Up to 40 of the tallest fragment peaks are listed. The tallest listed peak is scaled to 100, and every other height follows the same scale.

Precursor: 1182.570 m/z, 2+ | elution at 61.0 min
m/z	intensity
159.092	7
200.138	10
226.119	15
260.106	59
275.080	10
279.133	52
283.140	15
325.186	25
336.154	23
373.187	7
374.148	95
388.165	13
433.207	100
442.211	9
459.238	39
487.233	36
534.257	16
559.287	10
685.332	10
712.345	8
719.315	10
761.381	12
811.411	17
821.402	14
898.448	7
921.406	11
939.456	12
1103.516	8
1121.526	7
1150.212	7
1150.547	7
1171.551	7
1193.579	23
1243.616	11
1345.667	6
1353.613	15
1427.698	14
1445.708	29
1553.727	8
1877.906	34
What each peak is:
279.133	y2
336.154	y3
433.207	y4
534.257	y5
821.402	y7
1193.579	y10
1353.613	y11
1553.727	y13
1877.906	y16
939.456	y16^2+
260.106	b2
374.148	b3
487.233	b4
712.345	b6
811.411	b7
898.448	b8
1171.551	b10
459.238	a4
226.119	internal PQ
275.080	internal C(cam)N
325.186	internal NIP
373.187	internal PFQ
388.165	internal C(cam)NI
559.287	internal PFQK(cm)
685.332	internal PQVSIC(cam)
761.381	internal PFQK(cm)TT
Suggested sequence: VC(cam)NIPQVSIC(cam)PFQK(cm)TTPGPY
Assignment confidence: moderate
Measured neutral mass: 2363.125 Da

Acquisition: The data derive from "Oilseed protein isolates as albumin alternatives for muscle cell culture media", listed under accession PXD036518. Sample conditions: organism: Brassica napus; material: rapeseed protein isolate; extract: alkaline extraction, acid precipitation, soluble at pH 7.2, ultrafiltration 3 kDa. Protein digestion was performed with trypsin. Acquired on Orbitrap Exploris 480 with HCD.